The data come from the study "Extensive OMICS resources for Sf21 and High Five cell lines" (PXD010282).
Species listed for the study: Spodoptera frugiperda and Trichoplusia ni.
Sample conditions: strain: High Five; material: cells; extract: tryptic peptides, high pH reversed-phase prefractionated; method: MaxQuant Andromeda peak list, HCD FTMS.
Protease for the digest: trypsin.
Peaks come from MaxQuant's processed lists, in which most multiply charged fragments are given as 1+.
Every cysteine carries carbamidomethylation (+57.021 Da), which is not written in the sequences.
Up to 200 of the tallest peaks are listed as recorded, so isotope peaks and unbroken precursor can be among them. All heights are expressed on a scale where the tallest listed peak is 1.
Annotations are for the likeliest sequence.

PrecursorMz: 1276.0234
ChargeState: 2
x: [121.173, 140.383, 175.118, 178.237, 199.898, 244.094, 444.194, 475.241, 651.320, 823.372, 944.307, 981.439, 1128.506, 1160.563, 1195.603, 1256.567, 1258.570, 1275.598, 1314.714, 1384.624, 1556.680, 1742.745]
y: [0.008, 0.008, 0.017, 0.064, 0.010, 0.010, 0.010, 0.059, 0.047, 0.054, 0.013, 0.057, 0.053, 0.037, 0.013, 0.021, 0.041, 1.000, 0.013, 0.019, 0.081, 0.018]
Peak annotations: {"175.118": "y1 +R", "651.320": "y5", "823.372": "y7 +GD", "981.439": "y9 +SA", "1128.506": "y10 +F", "1256.567": "y11 +Q", "1384.624": "y12 +Q", "1556.680": "y14 +GD", "1742.745": "y15 +W", "244.094": "internal DQ"}
Candidate: YDQATDDWGDQQFSAGDSNFQR, 90%
Modifications: none; Formula: C108H147N31O42; Bonds covered: 9 of 21; Source protein: Sorting nexin (LOC113508528, A0A7E5X2K8); Protein's organism: Trichoplusia ni; Residues whose order the peaks leave open: Y1-D7, G9-D10, S14-A15, G16-D17, S18-Q21